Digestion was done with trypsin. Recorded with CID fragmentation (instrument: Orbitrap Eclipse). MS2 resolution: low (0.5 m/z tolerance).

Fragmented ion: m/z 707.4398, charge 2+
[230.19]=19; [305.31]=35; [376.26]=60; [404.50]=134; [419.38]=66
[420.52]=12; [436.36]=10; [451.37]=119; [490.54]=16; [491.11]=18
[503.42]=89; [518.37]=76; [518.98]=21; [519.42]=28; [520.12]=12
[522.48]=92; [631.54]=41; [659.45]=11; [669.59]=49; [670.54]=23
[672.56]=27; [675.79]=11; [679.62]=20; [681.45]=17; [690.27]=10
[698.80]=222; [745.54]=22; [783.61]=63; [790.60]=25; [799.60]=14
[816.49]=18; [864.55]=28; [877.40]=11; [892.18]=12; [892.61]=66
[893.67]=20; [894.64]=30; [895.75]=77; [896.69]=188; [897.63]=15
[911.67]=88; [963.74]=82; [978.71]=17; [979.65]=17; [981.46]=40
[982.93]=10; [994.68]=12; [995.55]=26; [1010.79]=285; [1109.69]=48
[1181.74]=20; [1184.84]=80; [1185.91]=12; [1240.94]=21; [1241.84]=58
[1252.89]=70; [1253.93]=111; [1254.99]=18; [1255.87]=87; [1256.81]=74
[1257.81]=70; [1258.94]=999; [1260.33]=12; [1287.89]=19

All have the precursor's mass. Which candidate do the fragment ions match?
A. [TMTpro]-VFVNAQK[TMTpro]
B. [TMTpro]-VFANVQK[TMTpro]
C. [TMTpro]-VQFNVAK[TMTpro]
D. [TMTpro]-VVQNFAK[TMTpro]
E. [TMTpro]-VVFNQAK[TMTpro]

D = [TMTpro]-VVQNFAK[TMTpro].

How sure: confident, 99%
Ions assigned: 404.50 [b_1], 451.37 [y_1], 503.42 [b_2], 522.48 [y_2], 631.54 [b_3], 669.59 [y_3], 670.54 [y_3 13C], 698.80 [p-H2O++], 745.54 [b_4], 783.61 [y_4], 892.61 [b_5], 894.64 [y_5-NH3], 911.67 [y_5], 963.74 [b_6], 1010.79 [y_6]